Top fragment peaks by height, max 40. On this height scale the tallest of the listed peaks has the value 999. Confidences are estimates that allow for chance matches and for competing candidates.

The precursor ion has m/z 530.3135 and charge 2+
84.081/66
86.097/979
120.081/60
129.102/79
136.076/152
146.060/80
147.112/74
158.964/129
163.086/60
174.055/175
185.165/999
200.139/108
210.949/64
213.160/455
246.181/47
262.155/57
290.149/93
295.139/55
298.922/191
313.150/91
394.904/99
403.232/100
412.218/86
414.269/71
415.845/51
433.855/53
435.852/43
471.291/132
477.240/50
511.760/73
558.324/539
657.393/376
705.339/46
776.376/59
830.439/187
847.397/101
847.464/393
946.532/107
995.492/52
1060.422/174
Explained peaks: 84.081 = imm. K-NH3 | 86.097 = imm. L/I | 129.102 = y1-H2O | 147.112 = y1 | 185.165 = a2 | 213.160 = b2 | 246.181 = y2 | 262.155 = int. VW[+3.9949]-CO | 290.149 = int. VW[+3.9949] | 313.150 = int. SGPA | 403.232 = b3 | 414.269 = y4 | 471.291 = y5 | 558.324 = y6 | 657.393 = y7 | 830.439 = y8-NH3 | 847.464 = y8 | 946.532 = y9
Proposed sequence: IVW[+3.9949]VSGPAVK
Conf.: highly likely
Other candidates: none
Modifications: oxidation to kynurenine on W3; Formula: C50H82N12O13; Share of listed intensity explained: 71%; Cleavages seen: 8 of 9; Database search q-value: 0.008; Protein's organism: Nitrososphaera viennensis; Neutral mass: 1058.612 Da

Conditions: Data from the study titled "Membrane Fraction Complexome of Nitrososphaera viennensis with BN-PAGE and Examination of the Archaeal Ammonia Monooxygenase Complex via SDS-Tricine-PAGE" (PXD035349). The biological material was derived from Nitrososphaera viennensis EN76. Sample details: strain: EN76; material: membrane fraction; medium: freshwater medium with ammonium chloride and pyruvate; setting: continuous bioreactor culture; extract: n-dodecyl-beta-D-maltoside solubilised membrane proteins, gel bands. Digested with trypsin. The measurements were made on Q Exactive HF. The software merged each recognised isotope cluster into one peak at charge 1.